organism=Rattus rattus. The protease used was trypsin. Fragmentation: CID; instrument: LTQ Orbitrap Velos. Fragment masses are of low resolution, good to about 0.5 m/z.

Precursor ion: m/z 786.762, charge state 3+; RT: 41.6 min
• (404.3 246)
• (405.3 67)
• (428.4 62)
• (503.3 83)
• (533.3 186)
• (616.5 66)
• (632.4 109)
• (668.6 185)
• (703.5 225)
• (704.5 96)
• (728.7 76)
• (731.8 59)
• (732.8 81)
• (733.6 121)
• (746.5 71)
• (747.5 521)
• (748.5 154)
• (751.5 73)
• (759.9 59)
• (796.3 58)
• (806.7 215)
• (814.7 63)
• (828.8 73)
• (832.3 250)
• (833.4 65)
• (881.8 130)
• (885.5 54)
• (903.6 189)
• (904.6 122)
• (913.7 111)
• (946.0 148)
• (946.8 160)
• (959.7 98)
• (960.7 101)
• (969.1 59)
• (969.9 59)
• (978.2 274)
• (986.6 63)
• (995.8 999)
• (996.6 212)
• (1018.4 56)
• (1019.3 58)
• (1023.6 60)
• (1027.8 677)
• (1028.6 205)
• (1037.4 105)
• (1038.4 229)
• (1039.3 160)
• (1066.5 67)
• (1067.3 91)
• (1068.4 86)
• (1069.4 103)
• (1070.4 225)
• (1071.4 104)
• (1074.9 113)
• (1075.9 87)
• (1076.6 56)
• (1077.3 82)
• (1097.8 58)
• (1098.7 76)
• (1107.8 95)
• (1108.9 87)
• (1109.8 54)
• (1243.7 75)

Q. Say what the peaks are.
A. 404.3: b1, 405.3: b1 13C, 503.3: y4, 533.3: b2, 616.5: y5, 632.4: b3, 668.6: y9++, 703.5: y6, 704.5: y6 13C, 728.7: b7++, 732.8: y10++, 747.5: b4, 748.5: b4 13C, 806.7: y11++, 903.6: y8, 904.6: y8 13C, 913.7: y13++, 969.1: y14-H2O++, 978.2: y14++, 1023.6: b6

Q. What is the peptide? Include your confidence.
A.
#1 (itraq8)-VEVDM(ox)EK(itraq8)AESLQVTR | 99%

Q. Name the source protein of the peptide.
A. Vesicle-fusing ATPase (Nsf, Q9QUL6, Rattus norvegicus), residues 463 to 477; it is shared, with other genes numbering 1.

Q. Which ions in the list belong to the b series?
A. b1, b2, b3, b4, b6 and b7.

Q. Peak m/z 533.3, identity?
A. That peak, m/z 533.3, is b2: the first 2 residues (VE), charge 1+.

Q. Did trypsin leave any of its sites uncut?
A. 1 missed, following K7.